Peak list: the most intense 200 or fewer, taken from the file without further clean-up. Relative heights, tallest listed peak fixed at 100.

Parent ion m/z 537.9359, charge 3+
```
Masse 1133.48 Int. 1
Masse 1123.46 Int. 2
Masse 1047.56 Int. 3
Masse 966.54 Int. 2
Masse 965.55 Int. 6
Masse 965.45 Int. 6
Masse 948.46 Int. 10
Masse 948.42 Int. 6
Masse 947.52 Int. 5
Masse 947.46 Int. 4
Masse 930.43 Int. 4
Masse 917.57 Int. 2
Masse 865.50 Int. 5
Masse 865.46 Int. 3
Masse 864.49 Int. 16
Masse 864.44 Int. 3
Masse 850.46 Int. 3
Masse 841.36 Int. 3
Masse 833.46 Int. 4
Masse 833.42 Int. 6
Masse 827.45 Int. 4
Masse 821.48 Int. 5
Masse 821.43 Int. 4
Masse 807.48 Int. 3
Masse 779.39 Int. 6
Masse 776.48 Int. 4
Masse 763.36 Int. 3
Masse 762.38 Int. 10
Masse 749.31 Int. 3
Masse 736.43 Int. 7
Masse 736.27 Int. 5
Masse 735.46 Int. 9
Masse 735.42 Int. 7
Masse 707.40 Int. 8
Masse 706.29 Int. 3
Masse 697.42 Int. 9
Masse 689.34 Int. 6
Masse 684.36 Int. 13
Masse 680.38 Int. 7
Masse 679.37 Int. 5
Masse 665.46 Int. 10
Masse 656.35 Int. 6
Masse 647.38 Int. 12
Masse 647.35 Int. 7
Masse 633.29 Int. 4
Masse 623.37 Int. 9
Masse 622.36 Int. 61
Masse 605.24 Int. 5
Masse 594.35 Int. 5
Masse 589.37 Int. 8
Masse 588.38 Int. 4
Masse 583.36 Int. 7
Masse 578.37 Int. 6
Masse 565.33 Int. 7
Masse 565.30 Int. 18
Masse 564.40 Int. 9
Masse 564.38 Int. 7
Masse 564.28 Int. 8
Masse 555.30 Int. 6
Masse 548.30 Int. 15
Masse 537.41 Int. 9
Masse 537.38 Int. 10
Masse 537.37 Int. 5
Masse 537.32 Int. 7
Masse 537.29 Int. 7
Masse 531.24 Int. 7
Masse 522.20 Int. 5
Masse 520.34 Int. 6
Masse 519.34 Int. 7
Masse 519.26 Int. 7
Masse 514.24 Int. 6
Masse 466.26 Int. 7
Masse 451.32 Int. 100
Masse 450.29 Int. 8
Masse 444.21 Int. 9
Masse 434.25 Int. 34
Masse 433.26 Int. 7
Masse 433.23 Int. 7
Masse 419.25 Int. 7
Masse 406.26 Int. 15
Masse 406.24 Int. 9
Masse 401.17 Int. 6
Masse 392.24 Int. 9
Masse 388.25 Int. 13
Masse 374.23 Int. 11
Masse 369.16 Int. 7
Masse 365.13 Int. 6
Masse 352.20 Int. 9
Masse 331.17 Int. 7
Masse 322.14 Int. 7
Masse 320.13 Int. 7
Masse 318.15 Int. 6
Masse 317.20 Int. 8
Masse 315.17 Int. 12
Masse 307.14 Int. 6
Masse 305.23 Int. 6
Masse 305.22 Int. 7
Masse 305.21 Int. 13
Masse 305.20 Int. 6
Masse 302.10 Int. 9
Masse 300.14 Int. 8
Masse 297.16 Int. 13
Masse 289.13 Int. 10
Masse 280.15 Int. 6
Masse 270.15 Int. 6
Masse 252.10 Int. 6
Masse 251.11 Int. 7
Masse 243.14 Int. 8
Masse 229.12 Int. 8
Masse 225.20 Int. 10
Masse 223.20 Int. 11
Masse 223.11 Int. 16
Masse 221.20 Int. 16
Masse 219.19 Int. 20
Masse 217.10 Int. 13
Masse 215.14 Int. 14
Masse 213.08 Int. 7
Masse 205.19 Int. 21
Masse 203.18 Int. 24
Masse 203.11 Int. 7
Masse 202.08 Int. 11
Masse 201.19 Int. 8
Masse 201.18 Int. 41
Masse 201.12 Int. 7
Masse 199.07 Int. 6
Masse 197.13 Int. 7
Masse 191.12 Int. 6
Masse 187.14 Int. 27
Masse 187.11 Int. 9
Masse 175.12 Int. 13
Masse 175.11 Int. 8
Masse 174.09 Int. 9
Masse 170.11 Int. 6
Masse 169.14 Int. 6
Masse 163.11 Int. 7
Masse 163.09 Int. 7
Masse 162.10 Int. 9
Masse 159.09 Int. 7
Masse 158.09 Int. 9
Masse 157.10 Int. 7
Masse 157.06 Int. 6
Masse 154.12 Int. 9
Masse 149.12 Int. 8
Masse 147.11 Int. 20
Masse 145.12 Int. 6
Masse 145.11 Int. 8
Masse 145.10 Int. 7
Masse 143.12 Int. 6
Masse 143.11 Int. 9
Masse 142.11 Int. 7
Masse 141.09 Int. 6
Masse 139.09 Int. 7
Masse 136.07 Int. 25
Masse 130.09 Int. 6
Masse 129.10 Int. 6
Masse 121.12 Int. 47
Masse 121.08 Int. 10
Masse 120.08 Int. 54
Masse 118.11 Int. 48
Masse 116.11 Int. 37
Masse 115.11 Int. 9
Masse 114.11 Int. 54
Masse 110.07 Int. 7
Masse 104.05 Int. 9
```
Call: (itraq8)-EMVDADVELMR, probability 90%
Formula: C60[13C]7H114N17[15N]O23S2
Theoretical neutral mass: 1610.7951 Da
Mass error: -5.7 ppm
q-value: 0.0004
Protein: GDP-mannose 4,6-dehydratase (GMDS, A0ABI7ZR90)
Taxon: Felis catus
Neutral mass: 1610.786 Da
Peak annotations: y(1) = 175.12; y(3) = 419.25; y(4) = 548.30; y(5) = 647.35; y(6) = 762.38; y(7) = 833.42; y(8) = 948.46; b(1) = 434.25; b(2) = 565.30; b(4) = 779.39; b(6) = 965.45; y(1)-NH3 = 158.09; y(2)-NH3 = 289.13; y(5)-H2O 2+ = 315.17; y(8)-H2O = 930.43; b(6)-H2O = 947.46; a(1) = 406.26; M immonium = 104.05; reporter ion = 114.11; reporter ion = 115.11; reporter ion = 116.11; reporter ion = 118.11; reporter ion = 121.12

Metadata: The sample was taken from Felis catus. Experimental condition: time: 7 days post-infection. Protease for the digest: trypsin. Source instrument: TripleTOF 5600.